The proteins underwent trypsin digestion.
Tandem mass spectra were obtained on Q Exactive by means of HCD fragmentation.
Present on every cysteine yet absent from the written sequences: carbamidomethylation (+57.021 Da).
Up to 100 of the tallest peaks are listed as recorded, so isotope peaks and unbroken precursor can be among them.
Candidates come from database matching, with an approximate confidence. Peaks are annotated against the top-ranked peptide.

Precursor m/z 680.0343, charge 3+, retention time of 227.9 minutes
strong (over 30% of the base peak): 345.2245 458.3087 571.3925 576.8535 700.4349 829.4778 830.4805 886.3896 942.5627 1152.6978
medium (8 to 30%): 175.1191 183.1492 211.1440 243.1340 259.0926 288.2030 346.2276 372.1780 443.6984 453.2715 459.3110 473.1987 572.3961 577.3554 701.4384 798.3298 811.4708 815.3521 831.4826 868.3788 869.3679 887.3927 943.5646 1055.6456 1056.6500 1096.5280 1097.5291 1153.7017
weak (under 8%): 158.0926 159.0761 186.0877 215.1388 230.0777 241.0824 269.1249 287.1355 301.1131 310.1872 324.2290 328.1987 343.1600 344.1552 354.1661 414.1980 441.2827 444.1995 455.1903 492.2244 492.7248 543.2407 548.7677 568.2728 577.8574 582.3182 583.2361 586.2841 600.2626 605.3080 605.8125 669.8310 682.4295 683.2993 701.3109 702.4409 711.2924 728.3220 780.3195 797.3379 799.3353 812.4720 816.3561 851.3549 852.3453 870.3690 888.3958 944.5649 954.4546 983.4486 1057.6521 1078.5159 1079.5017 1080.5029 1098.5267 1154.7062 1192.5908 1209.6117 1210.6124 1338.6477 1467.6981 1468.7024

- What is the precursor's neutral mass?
  (m/z − 1.00728) × 3 = 2037.081 Da.

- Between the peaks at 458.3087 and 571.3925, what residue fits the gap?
  A gap of 113.0838 fits leucine or isoleucine (L/I), residue mass 113.0841.

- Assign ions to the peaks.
  y7: 829.4778
y3: 345.2245
y8: 942.5627
y4: 458.3087
y6: 700.4349
b9: 886.3896
y10: 1152.6978
y5: 571.3925
y7 isotope: 830.4805
y10(2+): 576.8535
b11: 1096.5280
y10 isotope: 1153.7017
y8 isotope: 943.5646
b9 isotope: 887.3927
int. PL-CO: 183.1492
y1: 175.1191
int. PL: 211.1440
y6 isotope: 701.4384
b9-NH3: 869.3679
y10(2+) isotope: 577.3554
b8: 815.3521
y9: 1055.6456
b11 isotope: 1097.5291
y3 isotope: 346.2276
b9-H2O: 868.3788
int. EE: 259.0926
y5 isotope: 572.3961
int. EL: 243.1340
y4 isotope: 459.3110
int. PLIE: 453.2715
y9 isotope: 1056.6500
y2: 288.2030
b5: 473.1987
y7 2nd isotope: 831.4826
int. IEE: 372.1780
b8-NH3: 798.3298
y7-H2O: 811.4708
y10 2nd isotope: 1154.7062
b11-NH3: 1079.5017
b6: 586.2841
int. PLI: 324.2290
int. EL-CO: 215.1388
b7: 701.3109
b8-H2O: 797.3379
y8 2nd isotope: 944.5649
y10(2+) 2nd isotope: 577.8574
b9-NH3 isotope: 870.3690
b14: 1467.6981
b12: 1209.6117
b8 isotope: 816.3561
b3-H2O: 269.1249
b9 2nd isotope: 888.3958
int. DN: 230.0777
int. EE-H2O: 241.0824
int. LDN: 343.1600
b11 2nd isotope: 1098.5267
y1-NH3: 158.0926
b14 isotope: 1468.7024
b11-NH3 isotope: 1080.5029
b6-H2O: 568.2728
y3-NH3: 328.1987
b5-H2O: 455.1903
y6-H2O: 682.4295
y7-H2O isotope: 812.4720
b12 isotope: 1210.6124
int. DNA: 301.1131
b4: 344.1552
int. IEE-H2O: 354.1661
int. LDNA: 414.1980
b7-H2O: 683.2993
b11-H2O: 1078.5159
b2: 159.0761
b12-NH3: 1192.5908
y6 2nd isotope: 702.4409
b8-NH3 isotope: 799.3353
y9 2nd isotope: 1057.6521
int. QG: 186.0877
b13: 1338.6477
y4-NH3: 441.2827
b10: 983.4486
b3: 287.1355

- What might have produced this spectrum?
  ASQGELDNAPLIEEILGLR, 99%